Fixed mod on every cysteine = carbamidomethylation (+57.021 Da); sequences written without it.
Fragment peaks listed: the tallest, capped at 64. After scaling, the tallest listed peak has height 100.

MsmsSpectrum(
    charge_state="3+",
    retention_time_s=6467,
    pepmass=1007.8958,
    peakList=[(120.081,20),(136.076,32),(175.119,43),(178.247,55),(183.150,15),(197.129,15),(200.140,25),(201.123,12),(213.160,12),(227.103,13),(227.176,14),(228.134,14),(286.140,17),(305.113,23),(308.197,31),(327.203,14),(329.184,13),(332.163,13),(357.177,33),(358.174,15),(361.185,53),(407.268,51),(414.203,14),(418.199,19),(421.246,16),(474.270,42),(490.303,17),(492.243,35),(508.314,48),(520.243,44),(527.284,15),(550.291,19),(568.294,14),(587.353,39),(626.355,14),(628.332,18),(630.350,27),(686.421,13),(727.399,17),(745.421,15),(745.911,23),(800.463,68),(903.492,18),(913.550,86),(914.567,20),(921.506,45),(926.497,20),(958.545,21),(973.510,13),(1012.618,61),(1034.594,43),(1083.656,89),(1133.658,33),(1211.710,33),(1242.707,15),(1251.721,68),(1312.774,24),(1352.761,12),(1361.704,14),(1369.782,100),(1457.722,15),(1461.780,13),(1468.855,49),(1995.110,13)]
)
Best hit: ADLGYPPLVTPTSQIVGTQAVLNVLLGER (secure, 99%)
Modifications: none
Precursor error: +3.6 ppm
Explained intensity: 68%
Cleavages seen: 17 of 28
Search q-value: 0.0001
Precursor neutral mass: 3020.666 Da
Explained peaks: 136.076 = Imm-Y; 175.119 = y1; 200.140 = int LN-CO; 201.123 = int VT; 213.160 = int LV; 227.176 = int LL; 228.134 = int LN; 286.140 = int DLG; 308.197 = int PPL; 327.203 = int VLN; 329.184 = a4; 357.177 = b4; 358.174 = int YPP; 361.185 = y3; 407.268 = int PPLV; 474.270 = y4; 492.243 = a5; 508.314 = int PPLVT; 520.243 = b5; 527.284 = int PTSQI; 587.353 = y5; 626.355 = int PTSQIV; 686.421 = y6; 800.463 = y7; 913.550 = y8; 926.497 = b9; 1012.618 = y9; 1083.656 = y10; 1211.710 = y11; 1242.707 = y24-H2O(2+); 1251.721 = y24(2+); 1312.774 = y12; 1352.761 = y13-NH3; 1369.782 = y13; 1468.855 = y14; 1995.110 = y19

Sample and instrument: Sample from Moorella thermoacetica ATCC 39073. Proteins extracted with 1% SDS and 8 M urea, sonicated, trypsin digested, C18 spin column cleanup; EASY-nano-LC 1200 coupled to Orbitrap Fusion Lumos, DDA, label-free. Conditions of this sample: strain: ATCC 39073. Enzyme used for proteolysis: trypsin. The peptide ions were fragmented by HCD; the mass spectrometer was Orbitrap Fusion Lumos.